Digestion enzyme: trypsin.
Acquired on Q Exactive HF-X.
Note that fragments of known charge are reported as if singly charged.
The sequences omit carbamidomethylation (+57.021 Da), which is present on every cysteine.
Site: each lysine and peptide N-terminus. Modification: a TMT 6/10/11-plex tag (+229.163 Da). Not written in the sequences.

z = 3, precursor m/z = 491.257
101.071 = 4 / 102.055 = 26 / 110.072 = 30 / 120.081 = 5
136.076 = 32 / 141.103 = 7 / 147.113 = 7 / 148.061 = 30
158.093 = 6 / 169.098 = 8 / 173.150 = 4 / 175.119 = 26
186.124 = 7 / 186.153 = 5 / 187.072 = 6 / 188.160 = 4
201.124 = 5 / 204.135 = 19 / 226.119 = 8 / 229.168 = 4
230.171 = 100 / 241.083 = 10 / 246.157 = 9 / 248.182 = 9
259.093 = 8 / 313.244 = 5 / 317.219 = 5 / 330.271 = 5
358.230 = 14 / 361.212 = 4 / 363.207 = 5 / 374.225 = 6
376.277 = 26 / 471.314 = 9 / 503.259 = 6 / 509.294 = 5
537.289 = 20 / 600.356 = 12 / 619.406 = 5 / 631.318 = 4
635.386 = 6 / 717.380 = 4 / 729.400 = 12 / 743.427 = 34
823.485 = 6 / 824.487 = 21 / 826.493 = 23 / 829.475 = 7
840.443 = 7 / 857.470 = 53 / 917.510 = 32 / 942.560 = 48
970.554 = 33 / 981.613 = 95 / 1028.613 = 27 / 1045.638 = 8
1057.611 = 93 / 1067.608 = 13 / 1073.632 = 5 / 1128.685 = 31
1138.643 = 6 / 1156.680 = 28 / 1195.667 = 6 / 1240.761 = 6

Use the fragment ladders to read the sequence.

A precursor at m/z 491.257 with charge 3+ means a neutral mass of 1470.749 Da.

b ladder from the N-terminus, baseline proton = 1.007:
b 743.427: +742.420 = a gap that this step does not resolve
b 857.470: +114.043 = N
b 970.554: +113.084 = L/I
b 1067.608: +97.054 = P
b 1138.643: +71.035 = A
b 1195.667: +57.024 = G
Last b -> MH+ - H2O (whole peptide): 258.08 = a gap consistent with E + E

That gives [gap 742.420]NLPAG[gap 258.08]; these steps do not settle the rest. Leu and Ile weigh the same, so both are written L.

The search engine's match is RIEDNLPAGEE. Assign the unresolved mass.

- [TMT6plex]-RIED: calculated 742.418, observed 742.420
- EE: calculated 258.085, observed 258.08
Calculated mass 1470.752 Da; observed 1470.749 Da.

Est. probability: 99%
Interpreted peaks: 102.055 -> Imm-E, 148.061 -> y(1), 230.171 -> whole tag, 259.093 -> y(2)-18, 743.427 -> b(4), 829.475 -> a(5), 840.443 -> b(5)-17, 857.470 -> b(5), 942.560 -> a(6), 970.554 -> b(6), 1067.608 -> b(7), 1138.643 -> b(8), 1195.667 -> b(9)